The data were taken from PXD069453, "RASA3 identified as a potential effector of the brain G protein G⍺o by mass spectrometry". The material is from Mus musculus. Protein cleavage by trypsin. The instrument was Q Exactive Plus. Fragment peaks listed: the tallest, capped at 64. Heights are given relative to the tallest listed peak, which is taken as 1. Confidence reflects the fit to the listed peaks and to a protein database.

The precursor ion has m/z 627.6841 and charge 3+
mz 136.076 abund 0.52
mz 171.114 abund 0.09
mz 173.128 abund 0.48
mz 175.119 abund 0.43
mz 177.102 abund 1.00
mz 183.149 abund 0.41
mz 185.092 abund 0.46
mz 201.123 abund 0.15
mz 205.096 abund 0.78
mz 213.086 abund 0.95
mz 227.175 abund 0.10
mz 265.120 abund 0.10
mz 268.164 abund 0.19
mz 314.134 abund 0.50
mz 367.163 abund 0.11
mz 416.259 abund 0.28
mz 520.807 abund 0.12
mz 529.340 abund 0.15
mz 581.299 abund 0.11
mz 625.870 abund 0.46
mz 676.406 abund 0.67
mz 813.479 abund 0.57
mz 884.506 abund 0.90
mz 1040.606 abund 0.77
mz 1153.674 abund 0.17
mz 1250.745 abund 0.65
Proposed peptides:
  GFIPDTPIGVAHFLLQR, probability 0.99
Modifications: none | Chemical formula: C89H137N23O22 | Theoretical neutral mass: 1880.0309 Da | Explained intensity: 83% | Backbone bonds with an ion: 10 of 16 | Protein match: IQ motif and SEC7 domain-containing protein 3 (Iqsec3, Q3TES0) | Observed mass: 1880.030 Da
Identified fragments: {"171.114": "internal IG", "175.119": "y1", "177.102": "a2", "185.092": "internal PD-CO", "205.096": "b2", "213.086": "internal PD", "227.175": "internal LL", "268.164": "internal PIG", "314.134": "internal PDT", "416.259": "y3", "520.807": "y9 2+", "529.340": "y4", "625.870": "y11 2+", "676.406": "y5", "813.479": "y6", "884.506": "y7", "1040.606": "y9", "1153.674": "y10", "1250.745": "y11"}